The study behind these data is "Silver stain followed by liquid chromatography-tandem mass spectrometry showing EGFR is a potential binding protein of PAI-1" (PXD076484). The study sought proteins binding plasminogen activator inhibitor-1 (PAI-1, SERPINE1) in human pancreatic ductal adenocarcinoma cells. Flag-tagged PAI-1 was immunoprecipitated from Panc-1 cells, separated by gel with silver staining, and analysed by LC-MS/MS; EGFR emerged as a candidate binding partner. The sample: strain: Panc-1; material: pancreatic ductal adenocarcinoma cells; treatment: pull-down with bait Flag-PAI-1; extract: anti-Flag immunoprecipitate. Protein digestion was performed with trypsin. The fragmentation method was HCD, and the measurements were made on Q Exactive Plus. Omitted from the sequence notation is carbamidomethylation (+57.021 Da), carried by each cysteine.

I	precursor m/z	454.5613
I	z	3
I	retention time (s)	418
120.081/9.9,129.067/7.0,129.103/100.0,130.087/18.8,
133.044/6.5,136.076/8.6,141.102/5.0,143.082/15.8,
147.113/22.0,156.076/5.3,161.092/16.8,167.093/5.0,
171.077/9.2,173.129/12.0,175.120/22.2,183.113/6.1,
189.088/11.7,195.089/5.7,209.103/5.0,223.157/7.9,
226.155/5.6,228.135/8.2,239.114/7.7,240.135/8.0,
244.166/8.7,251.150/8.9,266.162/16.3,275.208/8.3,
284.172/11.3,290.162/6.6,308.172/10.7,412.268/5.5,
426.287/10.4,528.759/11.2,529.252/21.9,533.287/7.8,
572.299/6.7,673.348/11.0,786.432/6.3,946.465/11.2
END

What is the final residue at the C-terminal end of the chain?
Residue: lysine (K).

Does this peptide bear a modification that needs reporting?
No, there is none to report.

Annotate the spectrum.
147.113 = y1; 275.208 = y2; 412.268 = y3; 572.299 = y4; 673.348 = y5; 786.432 = y6; 946.465 = y7; 189.088 = b2; 129.103 = y1-H2O; 130.087 = y1-NH3; 528.759 = y8-H2O²⁺; 529.252 = y8-NH3²⁺; 171.077 = b2-H2O; 161.092 = a2; 133.044 = imm(C(cam))

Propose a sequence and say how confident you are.
STVQCLTCHKK
Posterior probability: 0.99
Could also be: nothing close

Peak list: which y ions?
y1, y2, y3, y4, y5, y6 and y7.

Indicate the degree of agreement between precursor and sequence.
The m/z calculates to 454.5603, so the error is +2.1 ppm.

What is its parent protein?
Ubiquitin carboxyl-terminal hydrolase 8 (USP8, P40818), residues 932 to 942.